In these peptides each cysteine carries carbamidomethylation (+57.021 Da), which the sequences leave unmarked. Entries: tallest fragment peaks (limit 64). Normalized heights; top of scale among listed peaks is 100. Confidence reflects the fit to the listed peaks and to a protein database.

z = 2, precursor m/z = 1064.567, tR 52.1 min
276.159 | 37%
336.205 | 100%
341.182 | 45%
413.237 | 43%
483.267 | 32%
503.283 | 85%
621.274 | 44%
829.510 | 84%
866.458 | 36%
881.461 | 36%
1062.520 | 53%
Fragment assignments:
276.16	y(2)
503.28	y(4)
829.51	y(7)
336.21	b(3)
483.27	b(4)
Call: HVVFGEVVEGMDVVKNIEK
Probability: 0.90
PTMs: none
Molecular formula: C95H154N24O29S
Protein's organism: Hordeum vulgare
Neutral mass: 2127.119 Da
Order not fixed by the main ion series: H1-V3, G5-D12, V13-K15, N16-I17, E18-K19

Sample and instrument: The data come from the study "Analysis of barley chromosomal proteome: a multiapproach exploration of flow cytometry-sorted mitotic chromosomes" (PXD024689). The origin of the sample is Hordeum vulgare. Proteins were cut into peptides with trypsin. Instrument for these spectra: maXis.